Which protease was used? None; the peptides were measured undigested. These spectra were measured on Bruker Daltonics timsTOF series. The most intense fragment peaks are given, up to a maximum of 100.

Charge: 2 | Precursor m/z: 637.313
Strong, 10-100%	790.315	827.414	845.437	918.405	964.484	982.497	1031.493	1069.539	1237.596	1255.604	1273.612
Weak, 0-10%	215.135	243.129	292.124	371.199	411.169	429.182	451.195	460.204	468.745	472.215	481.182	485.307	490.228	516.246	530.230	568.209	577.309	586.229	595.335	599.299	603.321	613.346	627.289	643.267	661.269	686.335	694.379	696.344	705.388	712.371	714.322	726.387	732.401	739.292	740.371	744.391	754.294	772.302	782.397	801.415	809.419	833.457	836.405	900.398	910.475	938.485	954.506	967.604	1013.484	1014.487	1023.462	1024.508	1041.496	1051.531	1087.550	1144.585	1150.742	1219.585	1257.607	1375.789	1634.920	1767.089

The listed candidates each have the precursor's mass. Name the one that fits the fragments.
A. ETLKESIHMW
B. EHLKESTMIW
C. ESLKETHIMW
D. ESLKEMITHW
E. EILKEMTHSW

EILKEMTHSW, option E.

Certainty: very high
Annotation: 215.135 a2, 243.129 b2, 292.124 y2, 411.169 y3-H2O, 429.182 y3, 451.195 y7-NH3++, 490.228 internal KEMT, 516.246 y8++, 530.230 y4, 595.335 b5-H2O, 613.346 b5, 643.267 y5-H2O, 661.269 y5, 726.387 b6-H2O, 744.391 b6, 772.302 y6-H2O, 790.315 y6, 827.414 b7-H2O, 845.437 b7, 900.398 y7-H2O, 918.405 y7, 954.506 a8, 964.484 b8-H2O, 982.497 b8, 1013.484 y8-H2O, 1014.487 y8-NH3, 1031.493 y8, 1051.531 b9-H2O, 1069.539 b9, 1144.585 y9, 1273.612 precursor